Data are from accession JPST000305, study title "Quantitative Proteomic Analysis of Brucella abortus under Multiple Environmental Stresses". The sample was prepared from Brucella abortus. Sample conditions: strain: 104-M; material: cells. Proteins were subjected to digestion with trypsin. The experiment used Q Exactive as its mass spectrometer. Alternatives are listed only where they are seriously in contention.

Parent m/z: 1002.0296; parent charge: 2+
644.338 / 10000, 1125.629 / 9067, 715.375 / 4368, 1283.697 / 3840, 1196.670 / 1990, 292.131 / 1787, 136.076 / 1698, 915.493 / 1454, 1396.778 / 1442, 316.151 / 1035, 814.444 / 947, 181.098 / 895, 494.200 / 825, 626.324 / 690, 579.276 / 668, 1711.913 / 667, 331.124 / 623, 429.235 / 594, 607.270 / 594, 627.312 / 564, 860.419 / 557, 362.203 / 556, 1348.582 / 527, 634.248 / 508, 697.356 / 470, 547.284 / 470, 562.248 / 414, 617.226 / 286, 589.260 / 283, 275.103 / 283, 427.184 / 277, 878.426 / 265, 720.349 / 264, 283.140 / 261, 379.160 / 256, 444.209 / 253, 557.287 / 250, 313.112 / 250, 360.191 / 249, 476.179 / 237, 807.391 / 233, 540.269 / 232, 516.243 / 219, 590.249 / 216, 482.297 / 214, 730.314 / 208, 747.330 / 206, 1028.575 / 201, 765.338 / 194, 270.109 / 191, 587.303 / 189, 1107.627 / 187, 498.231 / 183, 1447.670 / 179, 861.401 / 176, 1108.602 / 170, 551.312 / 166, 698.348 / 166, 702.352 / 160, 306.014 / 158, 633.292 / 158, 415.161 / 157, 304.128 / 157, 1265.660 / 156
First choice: YQSDLLSAPLTVAPGQSQK, probability 99%
Mods: none
Elemental formula: C88H143N23O30
Matched intensity: 87%
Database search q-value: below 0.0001
Source protein: Membrane protein insertase YidC (yidC, Q576U0)
Residues: 313-331
Protein's organism: Brucella abortus
Residues the ladder does not order: Y1-Q2, D4-L5, G15-Q16, S17-K19
Explained peaks: [(644.338, "y6"), (1125.629, "y11"), (715.375, "y7"), (1283.697, "y13"), (1196.670, "y12"), (292.131, "b2"), (136.076, "imm. Y"), (915.493, "y9"), (1396.778, "y14"), (316.151, "int(SDL)"), (814.444, "y8"), (626.324, "y6-H2O"), (579.276, "a5"), (1711.913, "y17"), (331.124, "int(QSD)"), (429.235, "int(SDLL)"), (607.270, "b5"), (627.312, "y6-NH3"), (860.419, "b8-H2O"), (362.203, "y3"), (697.356, "y7-H2O"), (547.284, "y5"), (589.260, "b5-H2O"), (275.103, "b2-NH3"), (878.426, "b8"), (720.349, "b6"), (283.140, "int(PGQ)"), (379.160, "b3"), (444.209, "int(QSDL)"), (476.179, "b4-H2O"), (807.391, "b7"), (590.249, "b5-NH3"), (482.297, "int(PLTVA)"), (1028.575, "y10"), (1107.627, "y11-H2O"), (498.231, "int(PGQSQ)"), (861.401, "b8-NH3"), (1108.602, "y11-NH3"), (698.348, "y7-NH3"), (702.352, "b6-H2O")]